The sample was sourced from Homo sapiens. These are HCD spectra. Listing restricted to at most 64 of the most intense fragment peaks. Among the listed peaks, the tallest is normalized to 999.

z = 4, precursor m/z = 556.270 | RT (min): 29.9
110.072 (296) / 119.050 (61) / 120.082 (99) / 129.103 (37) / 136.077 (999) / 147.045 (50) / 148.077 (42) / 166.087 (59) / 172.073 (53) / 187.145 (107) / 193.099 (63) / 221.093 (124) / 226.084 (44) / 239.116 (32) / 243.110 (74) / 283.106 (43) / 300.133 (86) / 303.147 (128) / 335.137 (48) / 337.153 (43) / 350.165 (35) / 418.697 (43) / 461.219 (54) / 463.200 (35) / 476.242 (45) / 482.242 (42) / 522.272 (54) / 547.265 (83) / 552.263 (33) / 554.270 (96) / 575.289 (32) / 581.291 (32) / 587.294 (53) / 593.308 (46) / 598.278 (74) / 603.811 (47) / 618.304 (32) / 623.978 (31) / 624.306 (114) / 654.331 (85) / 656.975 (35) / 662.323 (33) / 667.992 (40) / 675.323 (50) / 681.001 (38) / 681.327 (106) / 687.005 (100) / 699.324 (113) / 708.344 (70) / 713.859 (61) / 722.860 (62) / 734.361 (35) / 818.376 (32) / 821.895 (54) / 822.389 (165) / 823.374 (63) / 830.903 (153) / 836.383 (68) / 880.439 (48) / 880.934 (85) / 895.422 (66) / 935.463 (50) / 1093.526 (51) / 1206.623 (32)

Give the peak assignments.
H immonium 110.072, F immonium 120.082, Y immonium 136.077, y1-H2O 148.077, y1 166.087, internal-GN 172.073, a2 193.099, b2 221.093, internal-HT 239.116, internal-NQ 243.110, internal-GNQ 300.133, y2 303.147, b3 335.137, y6²⁺ 350.165, y7²⁺ 418.697, y4 461.219, b4 463.200, y13³⁺ 482.242, y10²⁺ 547.265, y15³⁺ 554.270, y16³⁺ 587.294, y5 598.278, y11²⁺ 603.811, y12²⁺ 654.331, y18³⁺ 667.992, y6-H2O 681.327, y19³⁺ 687.005, y6 699.324, y13-H2O²⁺ 713.859, y13²⁺ 722.860, y7-H2O 818.376, y15-H2O²⁺ 821.895, y15²⁺ 830.903, y7 836.383, y16²⁺ 880.439, y16²⁺ 13C 880.934, y8 935.463, y10 1093.526, y11 1206.623

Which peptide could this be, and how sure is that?
* YGNQVSEHTLGTVHTHSAHF (99%)

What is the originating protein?
Amine oxidase [copper-containing] 3 (AOC3, Q16853), residues 507 to 526.

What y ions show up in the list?
y1, y2, y4, y5, y6, y7, y8, y10, y11, y12, y13, y15, y16, y18 and y19.

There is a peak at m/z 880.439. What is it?
m/z 880.439 is labelled y16²⁺, which refers to the last 16 residues (VSEHTLGTVHTHSAHF), charge 2+.

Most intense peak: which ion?
It is Y immonium at m/z 136.077: the immonium ion of tyrosine.